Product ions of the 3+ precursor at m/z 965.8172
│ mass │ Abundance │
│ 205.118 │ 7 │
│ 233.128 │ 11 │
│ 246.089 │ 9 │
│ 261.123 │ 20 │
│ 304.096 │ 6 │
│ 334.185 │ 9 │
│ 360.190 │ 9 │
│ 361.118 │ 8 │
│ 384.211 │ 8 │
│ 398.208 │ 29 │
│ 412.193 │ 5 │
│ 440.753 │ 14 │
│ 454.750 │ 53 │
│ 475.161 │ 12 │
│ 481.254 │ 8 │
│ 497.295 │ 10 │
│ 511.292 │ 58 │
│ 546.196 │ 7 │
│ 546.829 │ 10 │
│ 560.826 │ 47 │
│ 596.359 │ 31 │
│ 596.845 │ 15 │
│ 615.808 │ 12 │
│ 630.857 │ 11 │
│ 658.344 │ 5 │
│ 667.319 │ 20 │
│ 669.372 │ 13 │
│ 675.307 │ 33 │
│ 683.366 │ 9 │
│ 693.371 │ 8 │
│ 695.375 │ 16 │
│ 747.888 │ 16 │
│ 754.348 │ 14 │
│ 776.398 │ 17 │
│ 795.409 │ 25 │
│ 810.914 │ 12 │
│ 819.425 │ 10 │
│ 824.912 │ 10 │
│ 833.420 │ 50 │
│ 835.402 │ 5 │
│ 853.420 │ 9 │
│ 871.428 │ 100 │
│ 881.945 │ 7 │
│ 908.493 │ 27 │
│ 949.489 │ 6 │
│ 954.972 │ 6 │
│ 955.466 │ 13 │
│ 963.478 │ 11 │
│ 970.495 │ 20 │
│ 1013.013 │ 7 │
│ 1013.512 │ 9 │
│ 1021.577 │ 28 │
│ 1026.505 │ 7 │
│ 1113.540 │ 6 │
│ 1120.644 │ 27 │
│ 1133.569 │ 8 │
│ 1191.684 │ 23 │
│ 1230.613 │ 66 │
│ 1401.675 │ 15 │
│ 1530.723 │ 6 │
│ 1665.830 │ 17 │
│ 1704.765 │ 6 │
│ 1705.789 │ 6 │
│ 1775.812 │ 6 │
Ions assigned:
871.428	y8
1230.613	y11
511.292	b9^2
454.750	b8^2
833.420	b15^2
560.826	b10^2
675.307	y6
398.208	b7^2
1021.577	b9
908.493	b8
1120.644	b10
795.409	b7
1191.684	b11
970.495	y9
261.123	int PY
667.319	int PVHFDA
776.398	b14^2
1665.830	b15
747.888	b13^2
1401.675	y13
955.466	b17-NH3^2 M+1
615.808	y11^2
475.161	int C[Propionamide]EGN
963.478	b17^2
233.128	int PY-CO
824.912	b15-NH3^2
1013.512	b18^2 M+1
683.366	b12^2
853.420	y8-H2O
360.190	int PYV
246.089	int AC[Propionamide]
334.185	int PVH
361.118	int C[Propionamide]EG
481.254	int PVHF
1133.569	y10
693.371	int PYVPVH
881.945	b16^2
1013.013	b18^2
205.118	y2
954.972	b17-NH3^2
304.096	int C[Propionamide]E
1704.765	y15
1775.812	y16
1530.723	y14
658.344	b6
Best match: TTQANK[Methyl]HIIVAC[Propionamide]EGNPYVPVHFDASV, 0.80

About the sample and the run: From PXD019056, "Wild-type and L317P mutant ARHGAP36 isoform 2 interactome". Species of origin: Mus musculus. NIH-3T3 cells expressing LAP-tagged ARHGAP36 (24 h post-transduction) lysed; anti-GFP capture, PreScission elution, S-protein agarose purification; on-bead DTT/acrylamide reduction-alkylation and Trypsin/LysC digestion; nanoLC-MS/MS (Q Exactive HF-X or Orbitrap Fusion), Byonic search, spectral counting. The sample: strain: NIH-3T3; material: fibroblast cells; treatment: retroviral transduction of ARHGAP36-LAP; time: 24 hours after transduction; medium: DMEM with 10% calf serum; extract: LAP tandem affinity purification (anti-GFP and S-protein beads), on-bead digest. Proteins were cut into peptides with trypsin.